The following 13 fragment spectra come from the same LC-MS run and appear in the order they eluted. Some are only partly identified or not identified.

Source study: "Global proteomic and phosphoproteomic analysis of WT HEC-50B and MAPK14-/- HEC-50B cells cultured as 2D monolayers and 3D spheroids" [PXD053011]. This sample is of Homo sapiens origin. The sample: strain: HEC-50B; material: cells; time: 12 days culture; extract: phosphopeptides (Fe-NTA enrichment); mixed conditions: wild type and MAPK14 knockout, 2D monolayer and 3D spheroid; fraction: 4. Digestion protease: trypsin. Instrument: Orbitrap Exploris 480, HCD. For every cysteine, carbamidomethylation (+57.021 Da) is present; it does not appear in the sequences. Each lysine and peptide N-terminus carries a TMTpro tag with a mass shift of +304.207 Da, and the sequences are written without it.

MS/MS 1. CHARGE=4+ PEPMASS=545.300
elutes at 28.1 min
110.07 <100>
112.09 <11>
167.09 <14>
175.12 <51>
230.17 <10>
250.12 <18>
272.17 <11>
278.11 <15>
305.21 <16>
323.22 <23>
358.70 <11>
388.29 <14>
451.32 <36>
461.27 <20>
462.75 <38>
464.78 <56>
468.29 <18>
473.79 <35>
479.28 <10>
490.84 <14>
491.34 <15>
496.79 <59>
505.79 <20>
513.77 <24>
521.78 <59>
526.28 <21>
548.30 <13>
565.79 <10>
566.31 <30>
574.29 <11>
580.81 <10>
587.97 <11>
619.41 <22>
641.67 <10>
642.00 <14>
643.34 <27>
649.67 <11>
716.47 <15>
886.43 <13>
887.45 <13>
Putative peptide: SSSHSS(ph)PGSPKK
Confidence: 0.45
Not ruled out: SSSHS(ph)SPGSPKK (prob. 0.25); SSSHSSPGS(ph)PKK (prob. 0.15)
These differ only in where the modification sits.
Matched peaks under the best match: 451.32 (y_1) | 490.84 (y_3++) | 479.28 (b_2) | 566.31 (b_3) | 461.27 (b_2-H2O) | 548.30 (b_3-H2O) | 110.07 (imm H) | 305.21 (intact tag) | 491.34 (y_3++ 13C)

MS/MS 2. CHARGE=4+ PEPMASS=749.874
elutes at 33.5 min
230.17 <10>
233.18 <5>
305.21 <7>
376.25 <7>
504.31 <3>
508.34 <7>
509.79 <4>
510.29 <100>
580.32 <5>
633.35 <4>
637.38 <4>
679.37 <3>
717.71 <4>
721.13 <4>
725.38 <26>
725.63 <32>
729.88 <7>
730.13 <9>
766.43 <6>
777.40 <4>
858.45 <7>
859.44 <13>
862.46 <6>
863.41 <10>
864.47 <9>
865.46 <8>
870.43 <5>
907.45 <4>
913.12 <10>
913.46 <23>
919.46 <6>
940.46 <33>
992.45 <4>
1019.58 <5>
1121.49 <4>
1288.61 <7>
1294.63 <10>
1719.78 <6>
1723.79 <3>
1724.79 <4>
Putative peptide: AGAEDDEEKGEGT(ph)PREEGK
Confidence: 0.99
Matched peaks: 508.34 (y_2) | 637.38 (y_3) | 766.43 (y_4) | 1019.58 (y_6) | 510.29 (y_6++) | 376.25 (b_1) | 504.31 (b_3) | 633.35 (b_4) | 863.41 (b_6) | 992.45 (b_7) | 1121.49 (b_8) | 777.40 (b_9++) | 870.43 (b_11++) | 580.32 (y_8-H3PO4++) | 940.46 (b_13-H3PO4++) | 725.38 (precursor-H3PO4++++) | 305.21 (intact tag) | 725.63 (precursor-H3PO4++++ 13C)

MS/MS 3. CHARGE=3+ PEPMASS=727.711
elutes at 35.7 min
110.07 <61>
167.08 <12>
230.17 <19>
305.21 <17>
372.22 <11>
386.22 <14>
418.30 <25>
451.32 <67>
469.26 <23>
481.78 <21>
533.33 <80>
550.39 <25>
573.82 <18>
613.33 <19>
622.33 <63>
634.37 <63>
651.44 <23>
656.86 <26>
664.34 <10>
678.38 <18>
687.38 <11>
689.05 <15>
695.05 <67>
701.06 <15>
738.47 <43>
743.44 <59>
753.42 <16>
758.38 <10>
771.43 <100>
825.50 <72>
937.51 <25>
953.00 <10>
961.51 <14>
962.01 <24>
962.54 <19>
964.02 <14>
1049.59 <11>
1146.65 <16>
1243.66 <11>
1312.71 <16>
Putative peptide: IDTHPS(ph)PSHSSTVK
Confidence: 0.99
Matched peaks: 451.32 (y_1) | 550.39 (y_2) | 651.44 (y_3) | 738.47 (y_4) | 825.50 (y_5) | 481.78 (y_6++) | 1049.59 (y_7) | 1146.65 (y_8) | 573.82 (y_8++) | 418.30 (b_1) | 533.33 (b_2) | 634.37 (b_3) | 771.43 (b_4) | 386.22 (b_4++) | 1312.71 (y_10-H3PO4) | 656.86 (y_10-H3PO4++) | 753.42 (b_4-H2O) | 937.51 (b_6-H3PO4) | 469.26 (b_6-H3PO4++) | 743.44 (a_4) | 695.05 (precursor-H3PO4+++) | 110.07 (imm H) | 305.21 (intact tag)

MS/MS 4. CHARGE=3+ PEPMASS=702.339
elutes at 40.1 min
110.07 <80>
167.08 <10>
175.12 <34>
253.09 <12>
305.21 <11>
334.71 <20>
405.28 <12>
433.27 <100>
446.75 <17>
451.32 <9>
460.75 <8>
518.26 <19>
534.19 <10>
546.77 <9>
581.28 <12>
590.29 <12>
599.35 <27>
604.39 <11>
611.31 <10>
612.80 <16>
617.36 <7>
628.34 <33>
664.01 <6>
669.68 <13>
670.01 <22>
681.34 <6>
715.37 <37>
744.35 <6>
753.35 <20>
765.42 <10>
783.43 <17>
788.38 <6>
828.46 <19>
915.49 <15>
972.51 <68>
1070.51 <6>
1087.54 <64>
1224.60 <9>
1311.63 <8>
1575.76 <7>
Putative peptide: QPS(ph)PSHDGSLSPLQDR
Confidence: 0.70
Not ruled out: QPSPS(ph)HDGSLSPLQDR (prob. 0.25)
These differ only in where the modification sits.
Matched peaks under the best match: 175.12 (y_1) | 628.34 (y_5) | 715.37 (y_6) | 828.46 (y_7) | 915.49 (y_8) | 972.51 (y_9) | 1087.54 (y_10) | 1224.60 (y_11) | 612.80 (y_11++) | 1311.63 (y_12) | 433.27 (b_1) | 611.31 (y_5-NH3) | 1070.51 (y_10-NH3) | 599.35 (b_3-H3PO4) | 783.43 (b_5-H3PO4) | 460.75 (b_6-H3PO4++) | 518.26 (b_7-H3PO4++) | 546.77 (b_8-H3PO4++) | 590.29 (b_9-H3PO4++) | 405.28 (a_1) | 669.68 (precursor-H3PO4+++) | 253.09 (internal-HD) | 110.07 (imm H) | 305.21 (intact tag) | 670.01 (precursor-H3PO4+++ 13C)

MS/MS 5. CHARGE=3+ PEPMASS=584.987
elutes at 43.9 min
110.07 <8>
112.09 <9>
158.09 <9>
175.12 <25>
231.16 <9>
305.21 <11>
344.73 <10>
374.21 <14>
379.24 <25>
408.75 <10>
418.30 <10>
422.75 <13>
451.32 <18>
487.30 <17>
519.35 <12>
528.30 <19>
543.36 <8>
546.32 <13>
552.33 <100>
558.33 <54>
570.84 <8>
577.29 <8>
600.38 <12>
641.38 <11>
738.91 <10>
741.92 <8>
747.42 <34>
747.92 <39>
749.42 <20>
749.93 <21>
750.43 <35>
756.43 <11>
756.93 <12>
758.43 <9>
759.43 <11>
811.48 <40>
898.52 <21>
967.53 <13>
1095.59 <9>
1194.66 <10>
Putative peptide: RVQS(ph)SPNLLAAGR
Confidence: 0.95
Matched peaks: 175.12 (y_1) | 374.21 (y_4) | 487.30 (y_5) | 600.38 (y_6) | 811.48 (y_8) | 898.52 (y_9) | 231.16 (b_1++) | 344.73 (b_3++) | 577.29 (b_7++) | 158.09 (y_1-NH3) | 967.53 (y_10-H3PO4) | 1095.59 (y_11-H3PO4) | 1194.66 (y_12-H3PO4) | 543.36 (b_2-NH3) | 379.24 (b_4-H3PO4++) | 422.75 (b_5-H3PO4++) | 528.30 (b_7-H3PO4++) | 641.38 (b_9-H3PO4++) | 552.33 (precursor-H3PO4+++) | 112.09 (imm R-NH3) | 305.21 (intact tag)

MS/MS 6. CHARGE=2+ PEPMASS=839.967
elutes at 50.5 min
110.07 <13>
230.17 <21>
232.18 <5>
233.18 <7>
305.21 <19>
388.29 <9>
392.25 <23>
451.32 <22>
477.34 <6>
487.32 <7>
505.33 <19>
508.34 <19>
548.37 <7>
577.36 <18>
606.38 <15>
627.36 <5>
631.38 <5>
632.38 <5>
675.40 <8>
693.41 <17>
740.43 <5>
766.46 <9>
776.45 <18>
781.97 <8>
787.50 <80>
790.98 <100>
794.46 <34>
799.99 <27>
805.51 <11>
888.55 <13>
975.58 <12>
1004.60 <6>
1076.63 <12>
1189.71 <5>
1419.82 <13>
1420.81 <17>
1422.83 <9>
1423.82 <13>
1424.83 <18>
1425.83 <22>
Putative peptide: SITSTPLS(ph)GK
Confidence: 0.99
Matched peaks: 451.32 (y_1) | 508.34 (y_2) | 392.25 (b_1) | 505.33 (b_2) | 606.38 (b_3) | 693.41 (b_4) | 794.46 (b_5) | 1004.60 (b_7) | 577.36 (y_3-H3PO4) | 787.50 (y_5-H3PO4) | 888.55 (y_6-H3PO4) | 975.58 (y_7-H3PO4) | 1076.63 (y_8-H3PO4) | 1189.71 (y_9-H3PO4) | 487.32 (b_2-H2O) | 675.40 (b_4-H2O) | 776.45 (b_5-H2O) | 477.34 (a_2) | 766.46 (a_5) | 790.98 (precursor-H3PO4++) | 305.21 (intact tag)

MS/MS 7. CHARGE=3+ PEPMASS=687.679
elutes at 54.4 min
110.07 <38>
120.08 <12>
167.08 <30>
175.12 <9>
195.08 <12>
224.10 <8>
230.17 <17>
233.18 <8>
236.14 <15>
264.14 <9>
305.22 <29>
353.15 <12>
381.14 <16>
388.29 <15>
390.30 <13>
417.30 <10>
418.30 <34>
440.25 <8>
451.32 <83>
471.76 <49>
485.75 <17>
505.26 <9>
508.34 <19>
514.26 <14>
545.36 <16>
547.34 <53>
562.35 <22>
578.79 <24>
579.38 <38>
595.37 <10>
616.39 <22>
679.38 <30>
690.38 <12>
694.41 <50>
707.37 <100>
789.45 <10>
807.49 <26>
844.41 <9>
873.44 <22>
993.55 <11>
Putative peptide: IECPS(ph)PGELDQK
Confidence: 0.99
Matched peaks: 451.32 (y_1) | 579.38 (y_2) | 694.41 (y_3) | 807.49 (y_4) | 993.55 (y_6) | 418.30 (b_1) | 547.34 (b_2) | 707.37 (b_3) | 562.35 (y_2-NH3) | 873.44 (b_5-H3PO4) | 390.30 (a_1) | 679.38 (a_3) | 305.22 (intact tag)

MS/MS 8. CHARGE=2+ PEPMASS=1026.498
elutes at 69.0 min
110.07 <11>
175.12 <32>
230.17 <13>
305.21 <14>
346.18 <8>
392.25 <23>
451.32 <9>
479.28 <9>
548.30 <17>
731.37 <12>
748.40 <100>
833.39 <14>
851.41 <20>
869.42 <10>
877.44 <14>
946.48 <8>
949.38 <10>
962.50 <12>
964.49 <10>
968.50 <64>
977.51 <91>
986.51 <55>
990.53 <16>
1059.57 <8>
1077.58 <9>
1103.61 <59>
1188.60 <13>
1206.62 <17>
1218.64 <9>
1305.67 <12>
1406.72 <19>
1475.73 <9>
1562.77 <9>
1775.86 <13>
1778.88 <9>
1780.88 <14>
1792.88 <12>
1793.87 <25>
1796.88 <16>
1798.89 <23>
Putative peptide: SSS(ph)TSDILEPFTVER
Confidence: 0.98
Matched peaks: 175.12 (y_1) | 748.40 (y_6) | 877.44 (y_7) | 990.53 (y_8) | 1103.61 (y_9) | 1218.64 (y_10) | 1305.67 (y_11) | 1406.72 (y_12) | 392.25 (b_1) | 479.28 (b_2) | 949.38 (b_6) | 731.37 (y_6-NH3) | 1475.73 (y_13-H3PO4) | 1562.77 (y_14-H3PO4) | 548.30 (b_3-H3PO4) | 851.41 (b_6-H3PO4) | 964.49 (b_7-H3PO4) | 1077.58 (b_8-H3PO4) | 1206.62 (b_9-H3PO4) | 977.51 (precursor-H3PO4++) | 346.18 (internal-PFT) | 305.21 (intact tag)

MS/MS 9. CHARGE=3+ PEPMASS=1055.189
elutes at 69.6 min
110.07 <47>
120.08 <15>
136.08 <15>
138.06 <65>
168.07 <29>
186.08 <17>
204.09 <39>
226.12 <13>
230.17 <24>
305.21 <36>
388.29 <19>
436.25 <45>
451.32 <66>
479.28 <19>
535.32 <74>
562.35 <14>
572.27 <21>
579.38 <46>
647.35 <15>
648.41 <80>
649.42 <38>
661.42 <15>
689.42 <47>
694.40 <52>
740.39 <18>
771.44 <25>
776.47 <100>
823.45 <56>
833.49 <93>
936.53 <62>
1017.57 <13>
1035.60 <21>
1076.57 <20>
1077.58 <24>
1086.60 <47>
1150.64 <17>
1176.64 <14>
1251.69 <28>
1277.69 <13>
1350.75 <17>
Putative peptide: MVIQGPSS(ph)PQGEAM(ox)VTDVLEDQK
Confidence: 0.95
Matched peaks: 451.32 (y_1) | 579.38 (y_2) | 694.40 (y_3) | 823.45 (y_4) | 936.53 (y_5) | 1035.60 (y_6) | 1150.64 (y_7) | 1251.69 (y_8) | 1350.75 (y_9) | 436.25 (b_1) | 535.32 (b_2) | 648.41 (b_3) | 776.47 (b_4) | 833.49 (b_5) | 1017.57 (b_7) | 562.35 (y_2-NH3) | 740.39 (y_10-H2O++) | 1086.60 (b_8-H3PO4) | 226.12 (internal-PQ) | 305.21 (intact tag)

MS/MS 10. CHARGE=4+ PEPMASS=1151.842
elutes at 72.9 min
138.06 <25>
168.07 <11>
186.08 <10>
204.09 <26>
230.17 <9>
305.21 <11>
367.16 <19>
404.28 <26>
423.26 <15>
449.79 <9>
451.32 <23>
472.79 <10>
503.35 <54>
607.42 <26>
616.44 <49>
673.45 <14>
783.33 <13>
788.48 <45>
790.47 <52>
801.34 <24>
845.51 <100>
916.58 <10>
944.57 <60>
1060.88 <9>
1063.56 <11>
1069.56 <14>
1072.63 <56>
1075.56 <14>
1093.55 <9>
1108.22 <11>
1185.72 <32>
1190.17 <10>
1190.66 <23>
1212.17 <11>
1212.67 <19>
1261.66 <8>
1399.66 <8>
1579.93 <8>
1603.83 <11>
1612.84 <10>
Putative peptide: VVLGDGVQLPPGDYSTT(ph)PGGTLFSTT(ph)PGGTRIIYDRK
Confidence: 0.25
Not ruled out: VVLGDGVQLPPGDYS(ph)TTPGGTLFSTT(ph)PGGTRIIYDRK (prob. 0.10); VVLGDGVQLPPGDYSTT(ph)PGGTLFS(ph)TTPGGTRIIYDRK (prob. 0.10); VVLGDGVQLPPGDYST(ph)TPGGTLFSTT(ph)PGGTRIIYDRK (prob. 0.05)
These differ only in where the modification sits.
Matched peaks under the best match: 451.32 (y_1) | 607.42 (y_2) | 1579.93 (y_11) | 790.47 (y_11++) | 404.28 (b_1) | 503.35 (b_2) | 616.44 (b_3) | 673.45 (b_4) | 788.48 (b_5) | 845.51 (b_6) | 944.57 (b_7) | 1072.63 (b_8) | 1185.72 (b_9) | 1212.17 (y_20-H3PO4++) | 916.58 (a_7) | 367.16 (internal-PPGD) | 305.21 (intact tag) | 1212.67 (y_20-H3PO4++ 13C)

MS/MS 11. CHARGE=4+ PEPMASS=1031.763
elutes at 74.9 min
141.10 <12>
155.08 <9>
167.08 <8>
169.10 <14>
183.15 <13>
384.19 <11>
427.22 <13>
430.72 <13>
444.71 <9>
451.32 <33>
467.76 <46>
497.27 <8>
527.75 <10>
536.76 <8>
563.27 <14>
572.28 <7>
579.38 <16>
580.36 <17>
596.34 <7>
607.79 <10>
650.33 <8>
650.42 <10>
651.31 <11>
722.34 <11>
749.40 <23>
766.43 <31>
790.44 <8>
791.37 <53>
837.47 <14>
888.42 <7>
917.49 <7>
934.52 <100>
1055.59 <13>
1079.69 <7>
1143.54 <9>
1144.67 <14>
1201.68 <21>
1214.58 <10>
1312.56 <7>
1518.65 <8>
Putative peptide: CGEAS(ph)PPSAACGSPASQLVATPSLELGPIPAGEEK
Confidence: 0.90
Matched peaks: 451.32 (y_1) | 580.36 (y_2) | 766.43 (y_4) | 837.47 (y_5) | 934.52 (y_6) | 467.76 (y_6++) | 1201.68 (y_9) | 651.31 (b_3) | 722.34 (b_4) | 1312.56 (b_10) | 749.40 (y_4-NH3) | 917.49 (y_6-NH3) | 791.37 (b_5-H3PO4) | 888.42 (b_6-H3PO4) | 1143.54 (b_9-H3PO4) | 1214.58 (b_10-H3PO4) | 1518.65 (b_13-H3PO4) | 141.10 (internal-PA-CO) | 155.08 (internal-GP) | 169.10 (internal-PA) | 384.19 (internal-PASQ) | 427.22 (internal-PSLE) | 497.27 (internal-PASQL) | 596.34 (internal-PASQLV)

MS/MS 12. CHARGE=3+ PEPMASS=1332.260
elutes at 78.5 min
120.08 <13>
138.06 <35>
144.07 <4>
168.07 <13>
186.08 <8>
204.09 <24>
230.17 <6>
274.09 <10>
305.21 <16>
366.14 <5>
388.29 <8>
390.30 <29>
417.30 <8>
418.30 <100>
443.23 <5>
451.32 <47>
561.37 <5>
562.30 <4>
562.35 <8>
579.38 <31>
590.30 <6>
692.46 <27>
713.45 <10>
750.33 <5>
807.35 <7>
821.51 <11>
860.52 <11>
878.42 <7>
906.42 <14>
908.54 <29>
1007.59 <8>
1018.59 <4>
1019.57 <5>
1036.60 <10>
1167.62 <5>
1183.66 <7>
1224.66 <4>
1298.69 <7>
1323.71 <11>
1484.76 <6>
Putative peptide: LPPTFFCGVCS(ph)DTDEDNGNGEDFQSELQK
Confidence: 0.70
Not ruled out: LPPTFFCGVCSDT(ph)DEDNGNGEDFQSELQK (prob. 0.30)
These differ only in where the modification sits.
Matched peaks under the best match: 451.32 (y_1) | 579.38 (y_2) | 692.46 (y_3) | 821.51 (y_4) | 908.54 (y_5) | 1036.60 (y_6) | 1183.66 (y_7) | 1298.69 (y_8) | 1484.76 (y_10) | 418.30 (b_1) | 713.45 (b_4) | 860.52 (b_5) | 1007.59 (b_6) | 1167.62 (b_7) | 1323.71 (b_9) | 561.37 (y_2-H2O) | 562.35 (y_2-NH3) | 1018.59 (y_6-H2O) | 1019.57 (y_6-NH3) | 390.30 (a_1) | 443.23 (internal-PPTF) | 590.30 (internal-PPTFF) | 750.33 (internal-PPTFFC) | 120.08 (imm F) | 305.21 (intact tag)

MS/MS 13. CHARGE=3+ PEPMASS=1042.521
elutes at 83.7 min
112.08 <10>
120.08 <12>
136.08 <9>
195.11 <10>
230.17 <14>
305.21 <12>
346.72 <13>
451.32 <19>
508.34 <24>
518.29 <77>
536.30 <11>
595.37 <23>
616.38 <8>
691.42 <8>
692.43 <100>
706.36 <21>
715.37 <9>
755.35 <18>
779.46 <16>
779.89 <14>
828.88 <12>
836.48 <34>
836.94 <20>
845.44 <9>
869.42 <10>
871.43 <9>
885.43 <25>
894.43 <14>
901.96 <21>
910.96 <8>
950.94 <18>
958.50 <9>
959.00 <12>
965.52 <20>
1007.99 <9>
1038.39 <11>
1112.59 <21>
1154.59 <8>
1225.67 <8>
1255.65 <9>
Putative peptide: SGS(ph)PRPTEPTDFLMLFEGSPSGK
Confidence: 0.95
Matched peaks: 451.32 (y_1) | 508.34 (y_2) | 595.37 (y_3) | 692.43 (y_4) | 346.72 (y_4++) | 779.46 (y_5) | 836.48 (y_6) | 965.52 (y_7) | 1112.59 (y_8) | 1225.67 (y_9) | 1255.65 (y_20++) | 869.42 (b_5) | 755.35 (b_11++) | 828.88 (b_12++) | 885.43 (b_13++) | 950.94 (b_14++) | 518.29 (b_3-H3PO4) | 706.36 (b_11-H3PO4++) | 779.89 (b_12-H3PO4++) | 901.96 (b_14-H3PO4++) | 958.50 (b_15-H3PO4++) | 120.08 (imm F) | 305.21 (intact tag) | 959.00 (b_15-H3PO4++ 13C)